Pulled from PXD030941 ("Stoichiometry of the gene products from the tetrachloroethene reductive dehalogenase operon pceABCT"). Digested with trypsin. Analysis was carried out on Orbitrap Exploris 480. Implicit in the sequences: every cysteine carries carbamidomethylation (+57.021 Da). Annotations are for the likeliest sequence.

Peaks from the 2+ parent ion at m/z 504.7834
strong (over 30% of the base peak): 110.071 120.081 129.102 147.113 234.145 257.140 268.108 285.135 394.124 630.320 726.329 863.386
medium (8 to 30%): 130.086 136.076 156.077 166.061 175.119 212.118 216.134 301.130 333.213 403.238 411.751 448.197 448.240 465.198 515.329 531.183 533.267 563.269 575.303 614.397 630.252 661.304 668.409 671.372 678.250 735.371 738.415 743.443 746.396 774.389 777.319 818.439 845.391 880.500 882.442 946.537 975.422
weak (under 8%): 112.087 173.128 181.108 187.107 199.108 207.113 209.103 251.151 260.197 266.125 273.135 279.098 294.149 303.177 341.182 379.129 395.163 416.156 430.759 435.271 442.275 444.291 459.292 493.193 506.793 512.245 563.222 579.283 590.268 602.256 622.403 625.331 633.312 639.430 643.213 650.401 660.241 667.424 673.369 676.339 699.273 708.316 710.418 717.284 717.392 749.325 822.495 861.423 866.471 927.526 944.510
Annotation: 175.119 is y1, 444.291 is y4, 515.329 is y5, 614.397 is y6, 743.443 is y7, 880.500 is y8, 266.125 is b3, 395.163 is b4, 110.071 is imm. H, 112.087 is imm. R-NH3
Best hit: AGHEVALVGR
Match confidence: 0.90
Next best: n/a
Formula: C43H73N15O13
Theoretical neutral mass: 1007.5512 Da
Share of listed intensity explained: 12%
Measured neutral mass: 1007.552 Da
Order taken from the database: A1-G2, L7-G9
Probable second peptide in the scan: FHYDDVSK, 2+, precursor 505.73. Ions: 147.113 is y1, 234.145 is y2, 285.135 is b2, 333.213 is y3, 448.197 is b3, 448.240 is y4, 563.222 is b4, 563.269 is y5, 678.250 is b5, 726.329 is y6, 777.319 is b6, 863.386 is y7